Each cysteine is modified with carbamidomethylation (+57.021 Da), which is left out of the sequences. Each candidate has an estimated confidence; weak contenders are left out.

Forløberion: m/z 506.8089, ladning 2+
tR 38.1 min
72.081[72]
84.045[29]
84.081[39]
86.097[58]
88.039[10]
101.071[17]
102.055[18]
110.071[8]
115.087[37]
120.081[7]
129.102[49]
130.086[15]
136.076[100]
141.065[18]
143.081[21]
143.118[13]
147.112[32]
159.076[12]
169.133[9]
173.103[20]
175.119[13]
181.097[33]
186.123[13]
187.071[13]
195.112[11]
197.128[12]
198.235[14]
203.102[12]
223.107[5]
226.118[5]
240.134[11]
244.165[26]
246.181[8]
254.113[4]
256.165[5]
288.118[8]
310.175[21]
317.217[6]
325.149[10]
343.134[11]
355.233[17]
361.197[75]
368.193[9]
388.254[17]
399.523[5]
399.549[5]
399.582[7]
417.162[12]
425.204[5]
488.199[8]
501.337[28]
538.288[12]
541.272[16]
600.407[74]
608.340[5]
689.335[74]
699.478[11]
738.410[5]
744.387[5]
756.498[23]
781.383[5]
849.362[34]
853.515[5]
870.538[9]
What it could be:
#1 AANGVVLAAVK - 0.99
Modified residues: none | Calculated mass: 1011.6077 Da | Share of listed intensity explained: 41% | Species: Schistosoma mansoni | Order not fixed by the main ion series: none
Peak identities:
- 147.112: y1
- 246.181: y2
- 317.217: y3
- 388.254: y4
- 501.337: y5
- 600.407: y6
- 699.478: y7
- 756.498: y8
- 870.538: y9
- 143.081: b2
- 129.102: y1-H2O
- 130.086: y1-NH3
- 853.515: y9-NH3
- 608.340: b7-NH3
- 115.087: a2
- 256.165: internal GVV
- 355.233: internal VLAA
- 72.081: imm. V
- 84.081: imm. K-NH3
- 86.097: imm. L/I

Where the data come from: The sample material stems from Schistosoma mansoni. The sample: material: esophageal fragment of adult worm; time: adult, 45 days after mouse infection. Proteins were proteolysed with trypsin. The mass spectrometer was Q Exactive HF.